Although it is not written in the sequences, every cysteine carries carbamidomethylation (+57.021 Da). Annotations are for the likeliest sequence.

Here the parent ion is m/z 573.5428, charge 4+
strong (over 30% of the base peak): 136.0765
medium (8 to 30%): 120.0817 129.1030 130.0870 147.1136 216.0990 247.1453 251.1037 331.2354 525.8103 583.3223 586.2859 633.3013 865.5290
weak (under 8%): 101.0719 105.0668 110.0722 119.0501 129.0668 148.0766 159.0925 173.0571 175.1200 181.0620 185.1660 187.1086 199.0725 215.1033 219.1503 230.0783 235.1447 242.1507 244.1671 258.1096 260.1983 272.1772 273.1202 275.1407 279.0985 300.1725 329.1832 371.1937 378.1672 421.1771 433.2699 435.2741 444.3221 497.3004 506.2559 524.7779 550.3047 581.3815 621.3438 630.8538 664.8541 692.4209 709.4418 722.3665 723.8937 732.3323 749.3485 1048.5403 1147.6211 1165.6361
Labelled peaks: y1 +K 147.1136, y2 +L 260.1983, y3 +A 331.2354, y4 +I 444.3221, y5 +H 581.3815, y6 +Q 709.4418, y8 +GV 865.5290, y8^2 433.2699, y10^2 +GA 497.3004, y11^2 +G 525.8103, y12 +N(deam) 1165.6361, y12^2 583.3223, y13^2 +Y 664.8541, y14^2 +D 722.3665, b2 +SQ 216.0990, b3 +I 329.1832, b5 +QE 586.2859, b6 +Y 749.3485, y1-H2O 129.1030, y1-NH3 130.0870, b2-NH3 199.0725, int(GA) 129.0668, int(N(deam)G) 173.0571, int(VD-CO) 187.1086, int(VD) 215.1033, int(N(deam)GG) 230.0783, int(QI) 242.1507, int(DY-CO) 251.1037, int(QE) 258.1096, int(DY) 279.0985, int(IQE) 371.1937, int(YVD) 378.1672, int(QEY) 421.1771, int(HIAL) 435.2741, imm(Q) 101.0719, imm(H) 110.0722, imm(Y) 136.0765
Best hit: SQIQEYVDYN(deam)GGAGVQHIALK
Assignment confidence: secure
Elemental formula: C101H155N27O34; Calculated mass: 2290.1230 Da; Explained intensity: 73%; Bond coverage: 16 of 20; From protein: 4-hydroxyphenylpyruvate dioxygenase (HPD, P32754); Protein positions: 250-270; Organism: Homo sapiens; Residues whose order the peaks leave open: S1-Q2, Q4-E5, G12-A13, G14-V15

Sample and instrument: Taxon: Homo sapiens. Sample conditions: method: Q Exactive, LC-MS/MS. Protein digestion was performed with trypsin. The fragments were produced by HCD.